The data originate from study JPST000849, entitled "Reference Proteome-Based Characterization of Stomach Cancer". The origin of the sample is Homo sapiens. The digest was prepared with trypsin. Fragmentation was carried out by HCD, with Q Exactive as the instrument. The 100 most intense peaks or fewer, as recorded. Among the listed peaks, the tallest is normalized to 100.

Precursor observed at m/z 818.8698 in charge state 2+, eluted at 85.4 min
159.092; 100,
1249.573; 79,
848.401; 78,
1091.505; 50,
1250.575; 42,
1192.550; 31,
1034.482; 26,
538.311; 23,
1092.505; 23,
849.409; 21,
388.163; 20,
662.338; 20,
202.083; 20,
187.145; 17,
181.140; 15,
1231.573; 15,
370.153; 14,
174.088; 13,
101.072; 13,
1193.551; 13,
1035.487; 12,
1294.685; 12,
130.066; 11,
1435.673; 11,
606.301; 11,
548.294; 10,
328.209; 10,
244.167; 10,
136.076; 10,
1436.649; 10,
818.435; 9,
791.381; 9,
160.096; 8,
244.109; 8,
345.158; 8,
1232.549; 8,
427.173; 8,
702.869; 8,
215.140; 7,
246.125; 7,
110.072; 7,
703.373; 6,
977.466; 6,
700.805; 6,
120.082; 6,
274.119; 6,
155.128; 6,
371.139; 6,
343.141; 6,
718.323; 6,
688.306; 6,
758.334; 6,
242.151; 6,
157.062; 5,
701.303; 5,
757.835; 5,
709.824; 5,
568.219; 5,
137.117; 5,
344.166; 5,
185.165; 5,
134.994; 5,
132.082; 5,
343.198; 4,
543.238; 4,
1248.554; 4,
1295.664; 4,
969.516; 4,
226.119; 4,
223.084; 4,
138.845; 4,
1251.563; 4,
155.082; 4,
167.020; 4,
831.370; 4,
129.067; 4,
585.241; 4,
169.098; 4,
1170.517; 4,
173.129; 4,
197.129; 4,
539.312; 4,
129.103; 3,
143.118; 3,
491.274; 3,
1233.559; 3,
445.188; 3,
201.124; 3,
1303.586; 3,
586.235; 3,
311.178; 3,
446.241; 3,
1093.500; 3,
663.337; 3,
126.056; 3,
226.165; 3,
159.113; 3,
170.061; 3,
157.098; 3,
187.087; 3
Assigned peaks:
y1 181.14
y2 328.21
y3 491.27
y4 548.29
y5 662.34
y6 791.38
y7 848.40
y8 1034.48
y9 1091.51
y10 1192.55
y11 1249.57
b2 202.08
b3 388.16
b4 445.19
y2-17 311.18
y7-17 831.37
y11-18 1231.57
y11-17 1232.55
y12-17(2+) 709.82
b3-18 370.15
b3-17 371.14
b4-18 427.17
b6-18 585.24
a2 174.09
internal-WG 244.11
internal-SW-28 246.13
internal-SW 274.12
internal-WGT 345.16
Imm-F 120.08
Imm-Y 136.08
Imm-W 159.09
Imm-W iso1 160.10
y5 iso1 663.34
y7 iso1 849.41
y8 iso1 1035.49
y9 iso1 1092.51
y9 iso2 1093.50
y10 iso1 1193.55
y11-17 iso1 1233.56
y11 iso1 1250.58
Match: NSWGTGWGENGYFR[+6.0201] - high, 99%
Modified residues: a heavy SILAC label on R14 | Chemical formula: C68[13C]6H95N21O22 | Monoisotopic mass: 1635.7162 Da | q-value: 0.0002 | Source protein: Dipeptidyl peptidase 1 (CTSC, P53634) | Protein positions: 427-440 | Organism: Homo sapiens | Precursor neutral mass: 1635.725 Da | Order taken from the database: N1-S2